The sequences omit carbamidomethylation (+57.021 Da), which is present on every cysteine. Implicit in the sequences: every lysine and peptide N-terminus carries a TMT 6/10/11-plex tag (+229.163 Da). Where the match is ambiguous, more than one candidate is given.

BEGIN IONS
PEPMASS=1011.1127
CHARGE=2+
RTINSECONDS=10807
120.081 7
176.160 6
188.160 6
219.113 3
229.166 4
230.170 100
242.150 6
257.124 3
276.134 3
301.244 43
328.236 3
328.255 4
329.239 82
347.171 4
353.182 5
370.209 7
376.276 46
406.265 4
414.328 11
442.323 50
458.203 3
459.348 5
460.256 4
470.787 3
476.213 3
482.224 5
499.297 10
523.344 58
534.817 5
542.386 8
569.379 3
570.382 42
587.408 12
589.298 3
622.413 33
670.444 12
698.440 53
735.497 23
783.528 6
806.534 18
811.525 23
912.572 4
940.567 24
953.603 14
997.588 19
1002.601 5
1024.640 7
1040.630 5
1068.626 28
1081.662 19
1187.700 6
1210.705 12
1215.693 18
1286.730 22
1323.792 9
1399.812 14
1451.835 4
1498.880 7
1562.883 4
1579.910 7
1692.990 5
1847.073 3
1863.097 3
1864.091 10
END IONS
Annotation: Imm-F 120.081 | int AF 219.113 | cleaved tag 230.170 | int IQ 242.150 | int QQ 257.124 | int GAF 276.134 | a1+ 301.244 | b1+ 329.239 | int GAFA 347.171 | int IQQ 370.209 | y1+ 376.276 | a2+ 414.328 | b2+ 442.323 | y2+ 523.344 | a3+ 542.386 | b3+ 570.382 | y3+ 622.413 | a4+ 670.444 | b4+ 698.440 | y4+ 735.497 | a5+ 783.528 | y5+ 806.534 | b5+ 811.525 | a6+ 912.572 | b6+ 940.567 | y6+ 953.603 | b7+ 997.588 | precursor-NH3++ 1002.601 | y7+ 1024.640 | a8+ 1040.630 | b8+ 1068.626 | y8+ 1081.662 | a9+ 1187.700 | y9+ 1210.705 | b9+ 1215.693 | b10+ 1286.730 | y10+ 1323.792 | b11+ 1399.812 | y11+ 1451.835 | b12+ 1498.880 | y12-NH3+ 1562.883 | y12+ 1579.910 | y13+ 1692.990
ID: VIQQLEGAFALVFK
Match confidence: almost certain, 99%
Modified residues: only the fixed ones | Elemental formula: C91[13C]8H159N19[15N]2O23 | Monoisotopic mass: 2020.2127 Da | Explained intensity: 90% | Bonds covered: 13 of 13 | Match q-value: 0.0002 | Neutral mass: 2020.211 Da | Stretches of unproven order: none

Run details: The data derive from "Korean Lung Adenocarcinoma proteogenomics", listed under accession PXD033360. The biological material was derived from Homo sapiens. Experimental condition: material: lung tissue; clinical group: never-smoker lung adenocarcinoma without EGFR or ALK alteration; extract: tryptic peptides, high-pH reversed-phase fraction, global proteome; fraction: 3. Protein cleavage by trypsin. Spectra were acquired by HCD fragmentation; the instrument was Q Exactive.